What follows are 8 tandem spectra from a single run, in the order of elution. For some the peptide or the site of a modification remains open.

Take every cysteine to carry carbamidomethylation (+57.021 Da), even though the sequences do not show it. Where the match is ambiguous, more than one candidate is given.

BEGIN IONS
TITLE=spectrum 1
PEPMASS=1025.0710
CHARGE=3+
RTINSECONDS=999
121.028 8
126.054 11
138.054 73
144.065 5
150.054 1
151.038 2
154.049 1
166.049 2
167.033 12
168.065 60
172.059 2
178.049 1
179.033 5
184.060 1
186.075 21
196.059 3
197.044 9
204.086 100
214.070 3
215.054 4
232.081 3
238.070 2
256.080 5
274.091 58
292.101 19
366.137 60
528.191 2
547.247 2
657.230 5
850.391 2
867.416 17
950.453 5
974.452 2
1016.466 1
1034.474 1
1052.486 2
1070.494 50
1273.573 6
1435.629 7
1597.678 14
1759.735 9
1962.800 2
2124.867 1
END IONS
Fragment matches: none
Candidate peptides: unknown

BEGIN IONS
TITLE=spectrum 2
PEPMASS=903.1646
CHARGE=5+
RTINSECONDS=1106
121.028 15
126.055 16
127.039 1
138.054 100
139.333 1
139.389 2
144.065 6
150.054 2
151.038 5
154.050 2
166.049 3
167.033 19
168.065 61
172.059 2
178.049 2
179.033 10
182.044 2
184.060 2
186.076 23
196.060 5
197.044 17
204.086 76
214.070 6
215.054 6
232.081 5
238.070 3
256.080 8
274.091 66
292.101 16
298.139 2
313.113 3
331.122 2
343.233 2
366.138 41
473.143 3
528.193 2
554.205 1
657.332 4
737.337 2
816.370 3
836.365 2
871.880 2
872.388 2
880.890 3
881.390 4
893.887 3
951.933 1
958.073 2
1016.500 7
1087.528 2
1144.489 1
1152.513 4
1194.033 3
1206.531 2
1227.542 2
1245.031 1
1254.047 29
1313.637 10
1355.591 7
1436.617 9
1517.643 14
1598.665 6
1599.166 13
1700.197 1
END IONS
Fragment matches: none
Candidate peptides: unidentified

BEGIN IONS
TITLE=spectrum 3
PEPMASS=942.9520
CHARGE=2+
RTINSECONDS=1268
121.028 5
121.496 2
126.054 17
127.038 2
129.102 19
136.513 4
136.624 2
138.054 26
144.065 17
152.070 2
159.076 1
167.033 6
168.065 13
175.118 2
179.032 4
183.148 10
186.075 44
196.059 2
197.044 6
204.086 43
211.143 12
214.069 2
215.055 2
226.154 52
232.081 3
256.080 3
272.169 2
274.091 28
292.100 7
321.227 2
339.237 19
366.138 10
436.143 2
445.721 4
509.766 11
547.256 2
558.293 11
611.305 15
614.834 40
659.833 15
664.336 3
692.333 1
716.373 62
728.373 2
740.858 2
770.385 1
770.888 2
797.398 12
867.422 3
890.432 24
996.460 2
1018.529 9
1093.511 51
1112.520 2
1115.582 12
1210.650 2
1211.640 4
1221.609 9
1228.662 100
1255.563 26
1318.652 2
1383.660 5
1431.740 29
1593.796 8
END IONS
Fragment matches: 1228.662 = Y0, 716.373 = Y1 2+, 226.154 = int(PK), 186.075 = oxonium HexNAc-H2O, 204.086 = oxonium HexNAc, 614.834 = Y0 2+, 1431.740 = Y1, 274.091 = oxonium NeuAc-H2O, 138.054 = oxonium HexNAc fragment, 890.432 = y8, 339.237 = b3, 144.065 = oxonium HexNAc fragment, 168.065 = oxonium HexNAc-2H2O, 211.143 = b2, 1115.582 = y10, 509.766 = y9 2+, 558.293 = y10 2+, 366.138 = oxonium HexHexNAc, 183.148 = a2, 1018.529 = y9, 292.100 = oxonium NeuAc, 445.721 = y8 2+, 664.336 = y6, 321.227 = b3-H2O, 272.169 = y2, 175.118 = y1, 159.076 = int(AS)
Candidate peptides:
1. IPKPEASFSPR, carrying O-linked sugar of composition HexNAc1Hex1NeuAc1 (+656.228 Da) at an undetermined site (confidence 0.90)

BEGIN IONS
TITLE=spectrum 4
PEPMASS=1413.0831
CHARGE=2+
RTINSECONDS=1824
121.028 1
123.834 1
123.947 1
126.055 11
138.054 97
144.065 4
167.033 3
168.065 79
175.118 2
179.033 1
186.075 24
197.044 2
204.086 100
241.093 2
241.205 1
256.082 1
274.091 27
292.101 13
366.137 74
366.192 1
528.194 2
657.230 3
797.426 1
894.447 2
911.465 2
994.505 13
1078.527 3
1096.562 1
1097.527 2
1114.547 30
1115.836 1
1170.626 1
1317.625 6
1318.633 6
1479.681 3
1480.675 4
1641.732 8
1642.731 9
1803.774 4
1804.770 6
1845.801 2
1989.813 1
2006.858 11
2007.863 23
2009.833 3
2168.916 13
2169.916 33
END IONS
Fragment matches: 204.086 = oxonium HexNAc, 138.054 = oxonium HexNAc fragment, 168.065 = oxonium HexNAc-2H2O, 366.137 = oxonium HexHexNAc, 1114.547 = Y1, 274.091 = oxonium NeuAc-H2O, 186.075 = oxonium HexNAc-H2O, 292.101 = oxonium NeuAc, 1642.731 = Y4 isotope, 1641.732 = Y4, 1318.633 = Y2 isotope, 1804.770 = Y5 isotope, 1317.625 = Y2, 1480.675 = Y3 isotope, 144.065 = oxonium HexNAc fragment, 1803.774 = Y5, 1479.681 = Y3, 657.230 = oxonium HexHexNAcNeuAc, 911.465 = Y0, 241.093 = b3-H2O, 528.194 = oxonium Hex2HexNAc, 175.118 = y1, 797.426 = y7
Candidate peptides:
1. N(+1913.68)GSLFAFR (confidence 0.90)
Modified residues: an N-glycan of composition HexNAc4Hex5NeuAc1 on N1
Theoretical neutral mass: 2824.1431 Da
Bonds covered: 2 of 7

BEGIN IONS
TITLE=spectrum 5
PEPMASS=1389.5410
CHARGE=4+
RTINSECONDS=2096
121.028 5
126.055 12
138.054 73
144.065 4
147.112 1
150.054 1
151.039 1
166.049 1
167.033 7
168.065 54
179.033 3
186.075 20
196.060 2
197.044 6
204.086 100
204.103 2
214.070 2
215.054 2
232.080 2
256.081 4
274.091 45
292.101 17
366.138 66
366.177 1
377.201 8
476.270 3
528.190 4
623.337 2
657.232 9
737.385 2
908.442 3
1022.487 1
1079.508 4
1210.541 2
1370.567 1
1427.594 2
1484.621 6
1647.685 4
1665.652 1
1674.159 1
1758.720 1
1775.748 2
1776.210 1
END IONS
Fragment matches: none
Candidate peptides: unassigned

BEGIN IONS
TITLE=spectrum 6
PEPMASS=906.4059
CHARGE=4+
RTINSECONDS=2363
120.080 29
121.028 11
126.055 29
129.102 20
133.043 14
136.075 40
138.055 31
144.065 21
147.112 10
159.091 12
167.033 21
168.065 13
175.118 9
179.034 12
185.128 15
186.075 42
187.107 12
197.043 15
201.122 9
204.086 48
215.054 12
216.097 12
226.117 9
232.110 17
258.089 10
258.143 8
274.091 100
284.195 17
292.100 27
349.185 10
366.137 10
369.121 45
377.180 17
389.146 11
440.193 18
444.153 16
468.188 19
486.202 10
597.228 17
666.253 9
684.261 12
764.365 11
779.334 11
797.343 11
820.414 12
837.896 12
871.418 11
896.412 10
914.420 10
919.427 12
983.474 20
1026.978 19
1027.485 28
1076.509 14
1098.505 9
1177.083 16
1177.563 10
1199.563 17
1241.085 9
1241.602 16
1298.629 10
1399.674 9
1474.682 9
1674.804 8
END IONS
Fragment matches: none
Candidate peptides: unknown

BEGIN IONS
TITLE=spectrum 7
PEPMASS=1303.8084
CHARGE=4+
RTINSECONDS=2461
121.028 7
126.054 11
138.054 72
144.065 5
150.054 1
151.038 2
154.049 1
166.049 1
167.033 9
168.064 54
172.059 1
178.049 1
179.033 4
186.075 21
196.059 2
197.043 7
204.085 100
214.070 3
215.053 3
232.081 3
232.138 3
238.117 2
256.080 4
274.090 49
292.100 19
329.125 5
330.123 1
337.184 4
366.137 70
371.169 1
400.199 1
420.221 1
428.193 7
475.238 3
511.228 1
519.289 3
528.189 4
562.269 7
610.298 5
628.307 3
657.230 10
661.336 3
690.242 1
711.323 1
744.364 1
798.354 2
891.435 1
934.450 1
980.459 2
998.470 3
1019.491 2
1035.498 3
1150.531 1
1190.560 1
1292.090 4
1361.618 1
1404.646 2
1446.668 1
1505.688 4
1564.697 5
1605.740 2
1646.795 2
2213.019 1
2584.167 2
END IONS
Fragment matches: none
Candidate peptides: none found

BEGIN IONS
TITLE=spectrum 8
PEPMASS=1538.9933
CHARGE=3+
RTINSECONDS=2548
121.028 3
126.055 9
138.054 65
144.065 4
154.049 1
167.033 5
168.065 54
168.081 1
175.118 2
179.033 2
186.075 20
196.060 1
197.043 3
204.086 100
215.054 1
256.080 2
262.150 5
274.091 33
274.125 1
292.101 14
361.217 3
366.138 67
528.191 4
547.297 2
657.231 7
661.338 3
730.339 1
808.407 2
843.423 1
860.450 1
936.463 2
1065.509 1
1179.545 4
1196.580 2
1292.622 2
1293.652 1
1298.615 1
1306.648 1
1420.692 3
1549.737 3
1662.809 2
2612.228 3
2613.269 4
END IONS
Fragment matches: none
Candidate peptides: unassigned

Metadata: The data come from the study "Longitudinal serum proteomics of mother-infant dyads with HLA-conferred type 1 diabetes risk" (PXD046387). Sample species: Homo sapiens. Serum proteomes were profiled longitudinally in mother-infant dyads with HLA-conferred type 1 diabetes susceptibility, where infants were weaned to extensively hydrolyzed or regular infant formula. Maternal samples were taken in pregnancy, at delivery and postpartum, and infant samples from cord blood onward, to study feeding effects, dyad correlations and perinatal and age-related changes. Protein digestion was performed with trypsin. The measurements used Q Exactive HF as the mass spectrometer and HCD for fragmentation.